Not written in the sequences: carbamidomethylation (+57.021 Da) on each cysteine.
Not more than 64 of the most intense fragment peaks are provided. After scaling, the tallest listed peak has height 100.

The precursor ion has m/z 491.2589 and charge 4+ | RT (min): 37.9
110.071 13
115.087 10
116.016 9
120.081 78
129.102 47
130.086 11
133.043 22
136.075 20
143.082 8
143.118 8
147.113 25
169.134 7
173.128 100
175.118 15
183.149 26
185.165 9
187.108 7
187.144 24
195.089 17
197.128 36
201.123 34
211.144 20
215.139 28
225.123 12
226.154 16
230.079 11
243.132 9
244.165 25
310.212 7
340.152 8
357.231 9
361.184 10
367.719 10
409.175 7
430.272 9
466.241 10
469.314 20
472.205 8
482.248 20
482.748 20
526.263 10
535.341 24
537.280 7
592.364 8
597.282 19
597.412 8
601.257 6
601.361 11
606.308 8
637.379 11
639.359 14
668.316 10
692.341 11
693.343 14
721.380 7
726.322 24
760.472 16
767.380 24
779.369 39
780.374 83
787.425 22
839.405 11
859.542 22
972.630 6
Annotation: 120.081 F immonium, 129.102 y1-H2O, 130.086 y1-NH3, 133.043 C(cam) immonium, 136.075 Y immonium, 147.113 y1, 215.139 a2, 225.123 b2-H2O, 226.154 y2-H2O, 243.132 b2, 244.165 y2, 310.212 internal PIV, 340.152 b3-H2O, 357.231 y9³⁺, 430.272 y7²⁺, 469.314 y4, 472.205 b4, 535.341 y9²⁺, 592.364 y10²⁺, 597.412 y5, 601.257 b5-H2O, 760.472 y6, 859.542 y7, 972.630 y8
Leading candidate: ELDNFCNPIVYKPKPK (prob. 99%)
Mods: only the fixed ones | Error: -0.8 ppm | Explained intensity: 37% | Cleavages seen: 11 of 15 | Protein: Heat shock 70 kDa protein 4L (Hspa4l, P48722) | Precursor neutral mass: 1961.006 Da

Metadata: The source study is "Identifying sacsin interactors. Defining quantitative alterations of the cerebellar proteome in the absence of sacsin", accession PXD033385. Species in the dataset: Homo sapiens and Mus musculus. Experimental condition: strain: C57BL/6; material: cerebellum; genotype: Sacs knockout; extract: whole tissue lysate (8 M urea); method: Orbitrap Exploris 480. enzyme=trypsin. The data were collected using HCD fragmentation.